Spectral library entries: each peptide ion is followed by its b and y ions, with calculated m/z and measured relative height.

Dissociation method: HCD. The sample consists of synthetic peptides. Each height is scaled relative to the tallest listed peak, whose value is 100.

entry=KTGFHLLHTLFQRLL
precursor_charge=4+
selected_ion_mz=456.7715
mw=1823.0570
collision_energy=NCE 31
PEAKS
#1 132.102;14.0 <y1>
#2 245.186;2.0 <y2>
#3 265.176;2.0 <y4(2+)>
#4 286.153;3.0 <b5(2+)>
#5 312.180;4.0 <b8(3+)>
#6 338.711;6.0 <y5(2+)>
#7 343.206;3.0 <y8(3+)>
#8 345.863;4.0 <b9(3+)>
#9 401.287;10.0 <y3>
#10 434.240;3.0 <b4>
#11 464.282;2.0 <y11(3+)>
#12 467.767;18.0 <b8(2+)>
#13 514.306;4.0 <y8(2+)>
#14 518.290;14.0 <b9(2+)>
#15 527.300;3.0 <b13(3+)>
#16 529.346;38.0 <y4>
#17 565.995;9.0 <y14(3+)>
#18 570.848;3.0 <y9(2+)>
#19 571.299;3.0 <b5>
#20 574.832;3.0 <b10(2+)>
#21 627.390;5.0 <y10(2+)>
#22 676.414;100.0 <y5>
#23 684.383;2.0 <b6>
#24 695.919;4.0 <y11(2+)>
#25 789.498;16.0 <y6>
#26 797.467;7.0 <b7>
#27 890.546;9.0 <y7>

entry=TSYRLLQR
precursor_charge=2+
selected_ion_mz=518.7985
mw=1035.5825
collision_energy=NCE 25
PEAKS
#1 175.119;98.0 <y1>
#2 189.087;17.0 <b2>
#3 303.178;10.0 <y2>
#4 367.713;5.0 <b6(2+)>
#5 416.262;6.0 <y3>
#6 424.759;15.0 <y6(2+)>
#7 431.743;10.0 <b7(2+)>
#8 508.251;20.0 <b4>
#9 529.346;21.0 <y4>
#10 621.336;10.0 <b5>
#11 734.420;23.0 <b6>
#12 862.478;100.0 <b7>

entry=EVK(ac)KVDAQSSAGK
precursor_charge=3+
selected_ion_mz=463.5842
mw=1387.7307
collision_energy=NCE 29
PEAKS
#1 147.113;13.0 <y1>
#2 204.134;30.0 <y2>
#3 225.121;3.0 <y5(2+)>
#4 229.118;4.0 <b2>
#5 275.171;23.0 <y3>
#6 289.151;2.0 <y6(2+)>
#7 324.669;2.0 <y7(2+)>
#8 362.203;53.0 <y4>
#9 449.235;100.0 <y5>
#10 495.764;32.0 <y10(2+)>
#11 577.294;22.0 <y6>
#12 580.817;58.0 <y11(2+)>
#13 630.351;7.0 <y12(2+)>
#14 648.331;21.0 <y7>
#15 763.358;23.0 <y8>
#16 812.451;1.0 <b7>
#17 862.427;15.0 <y9>
#18 990.521;2.0 <y10>

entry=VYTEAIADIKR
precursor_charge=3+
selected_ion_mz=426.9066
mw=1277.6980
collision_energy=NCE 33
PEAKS
#1 175.119;50.0 <y1>
#2 208.653;8.0 <y3(2+)>
#3 263.139;7.0 <b2>
#4 301.685;9.0 <y5(2+)>
#5 303.214;16.0 <y2>
#6 358.227;6.0 <y6(2+)>
#7 393.745;11.0 <y7(2+)>
#8 416.298;34.0 <y3>
#9 458.267;4.0 <y8(2+)>
#10 508.790;6.0 <y9(2+)>
#11 531.325;28.0 <y4>
#12 590.322;3.0 <y10(2+)>
#13 602.362;100.0 <y5>
#14 715.446;48.0 <y6>
#15 786.483;85.0 <y7>
#16 915.526;25.0 <y8>
#17 1016.573;8.0 <y9>

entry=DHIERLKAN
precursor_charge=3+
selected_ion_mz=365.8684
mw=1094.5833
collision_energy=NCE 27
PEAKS
#1 133.061;52.0 <y1>
#2 253.093;100.0 <b2>
#3 365.714;50.0 <y6(2+)>
#4 366.177;41.0 <b3>
#5 382.706;20.0 <b6(2+)>
#6 422.256;55.0 <y7(2+)>
#7 446.754;23.0 <b7(2+)>
#8 482.272;19.0 <b8(2+)>
#9 490.785;13.0 <y8(2+)>

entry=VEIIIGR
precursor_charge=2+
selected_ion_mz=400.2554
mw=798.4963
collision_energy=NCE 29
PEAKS
#1 175.119;11.0 <y1>
#2 229.118;54.0 <b2>
#3 229.658;2.0 <y4(2+)>
#4 232.140;12.0 <y2>
#5 342.202;6.0 <b3>
#6 345.224;33.0 <y3>
#7 458.309;50.0 <y4>
#8 571.393;100.0 <y5>
#9 700.435;34.0 <y6>

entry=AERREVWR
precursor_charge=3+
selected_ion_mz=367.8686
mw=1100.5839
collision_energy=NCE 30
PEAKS
#1 175.119;72.8 <y1>
#2 201.087;11.4 <b2>
#3 257.148;47.7 <b4(2+)>
#4 321.670;40.9 <b5(2+)>
#5 361.198;100.0 <y2>
#6 371.204;29.6 <b6(2+)>
#7 373.209;29.6 <y5(2+)>
#8 460.267;56.8 <y3>
#9 589.309;22.7 <y4>

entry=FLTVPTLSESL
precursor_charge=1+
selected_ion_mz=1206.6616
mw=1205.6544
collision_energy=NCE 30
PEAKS
#1 219.134;3.0 <y2>
#2 261.160;20.0 <b2>
#3 362.207;26.0 <b3>
#4 435.209;3.0 <y4>
#5 461.276;4.0 <b4>
#6 548.293;6.0 <y5>
#7 649.340;3.0 <y6>
#8 746.393;100.0 <y7>
#9 772.460;2.0 <b7>
#10 845.461;7.0 <y8>

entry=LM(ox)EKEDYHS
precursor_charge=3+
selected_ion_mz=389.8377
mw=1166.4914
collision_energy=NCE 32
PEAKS
#1 106.050;27.0 <y1>
#2 122.058;1.0 <y2(2+)>
#3 243.109;100.0 <y2>
#4 261.127;10.0 <b2>
#5 324.157;10.0 <b5(2+)>
#6 389.672;22.0 <y6(2+)>
#7 390.169;15.0 <b3>
#8 406.172;61.0 <y3>
#9 454.193;9.0 <y7(2+)>
#10 521.199;39.0 <y4>
#11 527.711;28.0 <y8(2+)>
#12 650.242;71.0 <y5>
#13 762.334;4.0 <b6>
#14 778.337;31.0 <y6>
#15 907.379;8.0 <y7>

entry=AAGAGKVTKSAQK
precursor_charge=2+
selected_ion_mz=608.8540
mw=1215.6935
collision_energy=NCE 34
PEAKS
#1 143.081;32.0 <b2>
#2 147.113;71.0 <y1>
#3 200.103;68.0 <b3>
#4 271.140;16.0 <b4>
#5 275.171;9.0 <y2>
#6 328.162;13.0 <b5>
#7 346.208;14.0 <y3>
#8 433.241;35.0 <y4>
#9 456.257;26.0 <b6>
#10 473.788;40.0 <y9(2+)>
#11 509.306;16.0 <y10(2+)>
#12 535.801;23.0 <b12(2+)>
#13 537.817;100.0 <y11(2+)>
#14 555.325;28.0 <b7>
#15 561.336;16.0 <y5>
#16 573.336;48.0 <y12(2+)>
#17 662.383;51.0 <y6>
#18 761.452;67.0 <y7>
#19 889.547;18.0 <y8>
#20 942.537;11.0 <b11>
#21 946.568;57.0 <y9>
#22 1070.595;14.0 <b12>
#23 1074.627;17.0 <y11>